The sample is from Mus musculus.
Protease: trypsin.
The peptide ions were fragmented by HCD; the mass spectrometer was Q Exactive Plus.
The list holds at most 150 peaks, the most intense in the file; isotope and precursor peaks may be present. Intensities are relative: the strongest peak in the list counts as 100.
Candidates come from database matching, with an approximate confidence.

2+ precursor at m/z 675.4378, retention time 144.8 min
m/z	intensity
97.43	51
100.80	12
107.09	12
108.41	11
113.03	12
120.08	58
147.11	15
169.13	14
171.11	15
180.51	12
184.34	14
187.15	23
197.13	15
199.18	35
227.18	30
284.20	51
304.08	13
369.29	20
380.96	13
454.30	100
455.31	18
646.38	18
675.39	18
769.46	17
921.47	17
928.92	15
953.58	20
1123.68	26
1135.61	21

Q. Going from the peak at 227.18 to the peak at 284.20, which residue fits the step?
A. The gap comes to 57.02. The residue that fits is glycine (G), residue mass 57.02.

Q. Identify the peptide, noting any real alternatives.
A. ILGLLAAMLPPIK
Chance of being right: 99%
Could also be: n/a

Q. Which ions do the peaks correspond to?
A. y(1) 147.11, LG internal 171.11, a(2) 199.18, b(2) 227.18, b(3) 284.20, y(4) 454.30, y(4)+i 455.31, y(7) 769.46, y(9) 953.58, y(11) 1123.68

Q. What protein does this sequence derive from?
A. Zinc finger ZZ-type and EF-hand domain-containing protein 1 (Zzef1, Q5SSH7), residues 2081 to 2093.

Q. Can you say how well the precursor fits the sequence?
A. The theoretical value, m/z 675.4331, yields a relative error of +7.0 ppm.